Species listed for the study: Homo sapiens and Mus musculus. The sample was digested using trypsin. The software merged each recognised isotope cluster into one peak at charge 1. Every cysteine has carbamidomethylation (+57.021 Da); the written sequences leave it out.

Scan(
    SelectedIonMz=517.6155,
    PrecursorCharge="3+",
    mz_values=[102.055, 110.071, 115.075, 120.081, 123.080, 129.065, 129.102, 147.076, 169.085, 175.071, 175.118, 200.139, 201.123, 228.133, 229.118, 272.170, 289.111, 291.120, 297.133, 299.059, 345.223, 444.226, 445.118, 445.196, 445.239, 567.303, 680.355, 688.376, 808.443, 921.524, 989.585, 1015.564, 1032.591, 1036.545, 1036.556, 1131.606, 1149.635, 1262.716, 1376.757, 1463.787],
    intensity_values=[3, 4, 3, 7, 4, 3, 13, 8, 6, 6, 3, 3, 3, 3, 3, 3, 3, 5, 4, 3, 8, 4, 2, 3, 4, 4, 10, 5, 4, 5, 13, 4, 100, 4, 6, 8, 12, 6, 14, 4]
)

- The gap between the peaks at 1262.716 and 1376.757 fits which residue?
  The gap amounts to 114.041; the matching residue is asparagine (N) at residue mass 114.043.

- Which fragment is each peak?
  y1 (175.118), y5 (680.355), y6 (808.443), y7 (921.524), y8 (1036.556), y9 (1149.635), y10 (1262.716), y11 (1376.757), y12 (1463.787), b2 (175.071), b3 (289.111), a2 (147.076), F immonium (120.081)

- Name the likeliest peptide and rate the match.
  SSNLLDLKNPFFR [secure, 99%]

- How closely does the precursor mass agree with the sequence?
  Calculation gives m/z 517.6157, hence an error of -0.4 ppm.

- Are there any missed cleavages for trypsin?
  1; cleavage was missed after K8.

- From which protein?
  Histone-arginine methyltransferase CARM1 (CARM1, Q86X55, Homo sapiens), residues 463 to 475; it is shared, with other genes numbering 1.